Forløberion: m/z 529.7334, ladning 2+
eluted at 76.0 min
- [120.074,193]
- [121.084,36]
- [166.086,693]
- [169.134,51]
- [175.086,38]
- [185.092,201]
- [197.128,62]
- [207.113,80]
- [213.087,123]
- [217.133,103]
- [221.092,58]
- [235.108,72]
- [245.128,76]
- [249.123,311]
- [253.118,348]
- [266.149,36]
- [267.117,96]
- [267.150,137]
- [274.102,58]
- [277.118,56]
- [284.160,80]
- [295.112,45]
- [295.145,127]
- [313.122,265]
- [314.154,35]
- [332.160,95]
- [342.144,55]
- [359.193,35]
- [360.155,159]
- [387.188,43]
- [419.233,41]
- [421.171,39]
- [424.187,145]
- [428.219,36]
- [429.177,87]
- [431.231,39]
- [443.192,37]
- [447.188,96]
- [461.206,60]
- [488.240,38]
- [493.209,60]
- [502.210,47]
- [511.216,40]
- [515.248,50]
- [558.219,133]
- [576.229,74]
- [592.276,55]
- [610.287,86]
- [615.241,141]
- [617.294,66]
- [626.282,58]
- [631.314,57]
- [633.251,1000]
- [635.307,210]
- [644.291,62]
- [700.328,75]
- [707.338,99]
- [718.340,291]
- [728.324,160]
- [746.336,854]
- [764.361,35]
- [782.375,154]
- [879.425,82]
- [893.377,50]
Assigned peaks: 166.086 y1+, 185.092 a2+, 207.113 int. FS-CO, 213.087 b2+, 217.133 int. PF-CO, 235.108 int. FS, 245.128 int. PF, 249.123 y2-CH4SO+, 274.102 int. SEG, 295.112 y2-H2O+, 313.122 y2+, 332.160 a3+, 342.144 b3-H2O+, 360.155 b3+, 387.188 int. SEGI, 421.171 int. FSEG, 429.177 b4-H2O+, 447.188 b4+, 461.206 int. PFSE, 558.219 b5-H2O+, 576.229 b5+, 615.241 b6-H2O+, 633.251 b6+, 635.307 y6-CH4SO+, 718.340 a7+, 728.324 b7-H2O+, 746.336 b7+, 782.375 y7-CH4SO+, 879.425 y8-CH4SO+, 893.377 b8+
Rank 1: DPFSEGIM(+15.99)F (0.99)
PTMs: oxidation on M8
Molecular formula: C48H67N9O16S
Calculated mass: 1057.4426 Da
Share of listed intensity explained: 70%
Bonds covered: 7 of 8
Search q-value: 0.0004
From protein: Structural maintenance of chromosomes protein 4 (SMC4, Q9NTJ3)
Protein positions: 1168-1176
Precursor neutral mass: 1057.452 Da
Order not fixed by the main ion series: D1-P2

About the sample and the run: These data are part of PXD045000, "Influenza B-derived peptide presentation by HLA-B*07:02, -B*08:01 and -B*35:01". Organism of origin: Homo sapiens. Conditions of this sample: strain: C1R.B*35:01; material: B-lymphoblastoid cells; genotype: transfected with HLA-B*35:01; treatment: uninfected; extract: HLA class I peptides immunopurified with W6/32 antibody; fraction: pool 6. No digest: the peptides were measured without adding a protease. MS used: Q Exactive.